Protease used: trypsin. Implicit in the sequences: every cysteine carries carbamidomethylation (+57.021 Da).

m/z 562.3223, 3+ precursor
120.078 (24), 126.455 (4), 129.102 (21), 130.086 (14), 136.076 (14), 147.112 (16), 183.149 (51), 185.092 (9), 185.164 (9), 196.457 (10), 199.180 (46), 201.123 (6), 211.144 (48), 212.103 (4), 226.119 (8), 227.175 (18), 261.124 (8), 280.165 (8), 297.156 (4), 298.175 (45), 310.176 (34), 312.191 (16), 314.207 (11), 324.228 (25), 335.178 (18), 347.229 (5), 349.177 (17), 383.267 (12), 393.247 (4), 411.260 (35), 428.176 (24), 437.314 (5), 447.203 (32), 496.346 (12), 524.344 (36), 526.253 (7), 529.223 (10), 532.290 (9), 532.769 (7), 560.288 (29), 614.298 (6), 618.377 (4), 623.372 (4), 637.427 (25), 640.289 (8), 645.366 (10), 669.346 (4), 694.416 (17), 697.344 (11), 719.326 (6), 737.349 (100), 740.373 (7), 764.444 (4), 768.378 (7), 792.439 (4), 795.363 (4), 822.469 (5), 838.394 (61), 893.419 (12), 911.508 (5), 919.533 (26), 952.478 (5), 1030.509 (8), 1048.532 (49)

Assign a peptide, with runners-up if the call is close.
1) IISPLLPITPNTDYK - almost certain, 99%

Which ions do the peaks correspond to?
129.10 y1-18
130.09 y1-17
136.08 immonium Y
147.11 y1
183.15 PL-28 internal
185.09 SP internal
199.18 a2
201.12 IS internal
211.14 PL internal
212.10 PN internal
227.18 b2
280.17 ISP-18 internal
298.18 ISP internal
310.18 y2
312.19 PIT internal
314.21 b3
324.23 PLL internal
383.27 a4
393.25 b4-18
411.26 b4
428.18 PNTD internal
437.31 LLPI internal
496.35 a5
524.34 b5
526.25 y4
637.43 b6
640.29 y5
737.35 y6
838.39 y7
1048.53 y9